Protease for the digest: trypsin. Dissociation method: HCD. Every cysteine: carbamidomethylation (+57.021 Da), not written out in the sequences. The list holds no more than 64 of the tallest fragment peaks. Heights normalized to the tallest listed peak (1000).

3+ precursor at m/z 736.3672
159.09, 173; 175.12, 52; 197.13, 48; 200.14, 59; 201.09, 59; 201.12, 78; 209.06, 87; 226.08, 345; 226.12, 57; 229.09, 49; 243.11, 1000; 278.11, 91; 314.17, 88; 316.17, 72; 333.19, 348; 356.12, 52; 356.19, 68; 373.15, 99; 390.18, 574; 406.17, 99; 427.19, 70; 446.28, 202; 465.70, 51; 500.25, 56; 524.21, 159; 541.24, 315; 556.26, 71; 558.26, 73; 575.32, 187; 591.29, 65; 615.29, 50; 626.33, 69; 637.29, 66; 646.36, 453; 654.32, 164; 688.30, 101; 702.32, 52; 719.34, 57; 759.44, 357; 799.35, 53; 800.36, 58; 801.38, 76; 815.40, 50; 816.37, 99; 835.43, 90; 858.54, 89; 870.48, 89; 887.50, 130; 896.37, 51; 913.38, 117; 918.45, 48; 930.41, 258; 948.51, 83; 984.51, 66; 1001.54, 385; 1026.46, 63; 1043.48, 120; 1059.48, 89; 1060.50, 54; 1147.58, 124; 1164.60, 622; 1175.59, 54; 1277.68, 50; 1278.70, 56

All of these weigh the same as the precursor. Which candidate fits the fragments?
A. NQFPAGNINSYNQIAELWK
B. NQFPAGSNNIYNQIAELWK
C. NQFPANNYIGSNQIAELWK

Candidate B: NQFPAGSNNIYNQIAELWK.

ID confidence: confident, 99%
Fragment assignments:
333.19: y2
446.28: y3
575.32: y4
646.36: y5
759.44: y6
887.50: y7
1001.54: y8
1164.60: y9
1277.68: y10
243.11: b2
390.18: b3
558.26: b5
615.29: b6
702.32: b7
816.37: b8
930.41: b9
1043.48: b10
316.17: y2-NH3
984.51: y8-NH3
1147.58: y9-NH3
226.08: b2-NH3
373.15: b3-NH3
541.24: b5-NH3
913.38: b9-NH3
1026.46: b10-NH3
201.09: AE internal
226.12: PAG internal
229.09: NN internal
278.11: YN internal
314.17: IAE internal
356.19: NQI internal
406.17: YNQ internal
427.19: PAGSN internal
159.09: imm(W)
1278.70: y10 isotope